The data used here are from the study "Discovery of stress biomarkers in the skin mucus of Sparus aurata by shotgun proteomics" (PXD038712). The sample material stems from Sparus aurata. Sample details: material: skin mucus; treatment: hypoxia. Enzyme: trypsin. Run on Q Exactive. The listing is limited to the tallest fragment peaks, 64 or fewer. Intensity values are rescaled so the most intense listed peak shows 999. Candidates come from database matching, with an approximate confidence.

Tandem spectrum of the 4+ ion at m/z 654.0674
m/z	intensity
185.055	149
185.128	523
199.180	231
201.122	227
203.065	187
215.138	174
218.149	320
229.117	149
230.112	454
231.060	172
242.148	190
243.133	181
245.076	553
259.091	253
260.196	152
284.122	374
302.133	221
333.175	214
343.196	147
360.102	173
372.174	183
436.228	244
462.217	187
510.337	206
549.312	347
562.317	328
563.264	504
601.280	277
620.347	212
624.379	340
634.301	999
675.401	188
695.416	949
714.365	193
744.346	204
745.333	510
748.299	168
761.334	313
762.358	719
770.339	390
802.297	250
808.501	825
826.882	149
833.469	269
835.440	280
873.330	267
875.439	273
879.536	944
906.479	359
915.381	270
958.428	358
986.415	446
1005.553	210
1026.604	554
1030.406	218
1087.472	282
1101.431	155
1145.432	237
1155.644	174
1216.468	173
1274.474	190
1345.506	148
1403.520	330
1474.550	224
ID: LADVDHDGYLDDEEFALANHLIK
Confidence: probable, 90%
Theoretical neutral mass: 2612.2395 Da
Explained intensity: 28%
Bond coverage: 10 of 22
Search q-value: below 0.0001
Protein: EH domain-containing protein 1 (EHD1, A0A671WGY5)
Residues: 482-504
Order not shown by the fragments: L1-A2, D3-Y9, L10-E13, H20-L21, I22-K23
Assigned peaks:
185.055	149	unassigned
185.128	523	b2
199.180	231	unassigned
201.122	227	unassigned
203.065	187	unassigned
215.138	174	unassigned
218.149	320	unassigned
229.117	149	unassigned
230.112	454	unassigned
231.060	172	unassigned
242.148	190	unassigned
243.133	181	unassigned
245.076	553	unassigned
259.091	253	unassigned
260.196	152	y2
284.122	374	unassigned
302.133	221	unassigned
333.175	214	unassigned
343.196	147	unassigned
360.102	173	internal DDE
372.174	183	unassigned
436.228	244	internal LANH
462.217	187	unassigned
510.337	206	y4
549.312	347	unassigned
562.317	328	unassigned
563.264	504	unassigned
601.280	277	unassigned
620.347	212	unassigned
624.379	340	y5
634.301	999	unassigned
675.401	188	unassigned
695.416	949	y6
714.365	193	unassigned
744.346	204	unassigned
745.333	510	unassigned
748.299	168	unassigned
761.334	313	unassigned
762.358	719	unassigned
770.339	390	unassigned
802.297	250	unassigned
808.501	825	y7
826.882	149	unassigned
833.469	269	unassigned
835.440	280	unassigned
873.330	267	unassigned
875.439	273	unassigned
879.536	944	y8
906.479	359	unassigned
915.381	270	unassigned
958.428	358	unassigned
986.415	446	b9
1005.553	210	unassigned
1026.604	554	y9
1030.406	218	unassigned
1087.472	282	unassigned
1101.431	155	unassigned
1145.432	237	unassigned
1155.644	174	y10
1216.468	173	unassigned
1274.474	190	unassigned
1345.506	148	unassigned
1403.520	330	unassigned
1474.550	224	unassigned
Probably co-isolated: TQLEELEDELQATEDAK (3+, m/z 654.64): y2 at 218.149; b2 at 230.112; y3 at 333.175; b3 at 343.196; y4 at 462.217; y5 at 563.264; b5 at 601.280; y6 at 634.301; b6 at 714.365; y7 at 762.358; y8 at 875.439; b8 at 958.428; b9 at 1087.472